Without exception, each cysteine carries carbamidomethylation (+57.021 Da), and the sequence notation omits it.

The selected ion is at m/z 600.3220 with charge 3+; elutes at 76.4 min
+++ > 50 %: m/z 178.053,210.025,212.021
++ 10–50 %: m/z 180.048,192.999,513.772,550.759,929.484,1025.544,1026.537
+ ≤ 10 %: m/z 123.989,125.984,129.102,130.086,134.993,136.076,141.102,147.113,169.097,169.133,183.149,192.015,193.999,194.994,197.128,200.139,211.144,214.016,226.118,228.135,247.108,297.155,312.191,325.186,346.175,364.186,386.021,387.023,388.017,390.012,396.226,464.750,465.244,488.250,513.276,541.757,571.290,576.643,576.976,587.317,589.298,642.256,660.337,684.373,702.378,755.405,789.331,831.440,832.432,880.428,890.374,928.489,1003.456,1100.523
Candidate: APQVYTIPPPKEQ[Deamidated]MAK (0.85) / another sequence or form (0.15)
Modifications: deamidation on Q13
Calculated monoisotopic mass: 1797.9335 Da
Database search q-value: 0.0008
Peak identities: y9 (1026.537) | y9++ (513.772) | y8 (929.484) | y7 (832.432) | y8++ (465.244) | a2 (141.102) | y1-H2O (129.102) | b2 (169.097) | y15+++ isotope (576.976) | b3 (297.155) | imm. Y (136.076) | y15+++ (576.643) | y12++ (702.378) | y1 (147.113) | b7-H2O (755.405) | b4 (396.226) | b6 (660.337) | y1-NH3 (130.086) | y2-H2O (200.139)

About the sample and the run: Sample source (organism): Arabidopsis thaliana. Recorded for this sample: strain: Col-0; material: flower buds. Enzymatic digestion was performed using trypsin. The peptides were measured on Q Exactive.